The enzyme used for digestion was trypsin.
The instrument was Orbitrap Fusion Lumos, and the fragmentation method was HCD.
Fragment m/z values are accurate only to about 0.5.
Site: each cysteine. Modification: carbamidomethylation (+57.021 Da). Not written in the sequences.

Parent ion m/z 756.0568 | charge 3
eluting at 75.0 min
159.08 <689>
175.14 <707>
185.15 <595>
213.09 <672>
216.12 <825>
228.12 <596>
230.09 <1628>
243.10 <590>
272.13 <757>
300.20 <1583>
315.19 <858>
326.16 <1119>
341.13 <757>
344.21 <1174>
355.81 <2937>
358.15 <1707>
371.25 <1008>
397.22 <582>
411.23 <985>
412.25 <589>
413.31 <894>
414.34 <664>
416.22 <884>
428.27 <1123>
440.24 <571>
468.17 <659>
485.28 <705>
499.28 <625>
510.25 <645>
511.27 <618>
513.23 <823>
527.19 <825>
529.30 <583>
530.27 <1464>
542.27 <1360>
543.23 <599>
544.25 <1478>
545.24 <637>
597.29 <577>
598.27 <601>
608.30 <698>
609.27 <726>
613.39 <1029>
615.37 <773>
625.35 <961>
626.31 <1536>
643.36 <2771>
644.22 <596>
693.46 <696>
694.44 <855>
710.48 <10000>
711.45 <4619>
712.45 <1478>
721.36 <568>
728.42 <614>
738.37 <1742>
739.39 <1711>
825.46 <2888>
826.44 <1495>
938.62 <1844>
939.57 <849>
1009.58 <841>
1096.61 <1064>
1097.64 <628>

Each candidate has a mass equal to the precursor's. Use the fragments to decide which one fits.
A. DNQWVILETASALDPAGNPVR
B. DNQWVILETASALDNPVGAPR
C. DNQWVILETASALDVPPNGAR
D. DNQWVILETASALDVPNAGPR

A fits best.

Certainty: very strong, 99%
Peaks accounted for: 159.08: W immonium, 175.14: y1, 213.09: b2-NH3, 230.09: b2, 341.13: b3-NH3, 355.81: y7^2+, 358.15: b3, 371.25: y3, 413.31: y8^2+, 485.28: y4, 527.19: b4-NH3, 542.27: y5, 543.23: y5 13C, 544.25: b4, 545.24: b4 13C, 613.39: y6, 615.37: a5, 625.35: b5-H2O, 643.36: b5, 644.22: b5 13C, 693.46: y7-NH3, 710.48: y7, 711.45: y7 13C, 721.36: b13^2+, 728.42: a6, 738.37: b6-H2O, 825.46: y8, 826.44: y8 13C, 938.62: y9, 939.57: y9 13C, 1009.58: y10, 1096.61: y11, 1097.64: y11 13C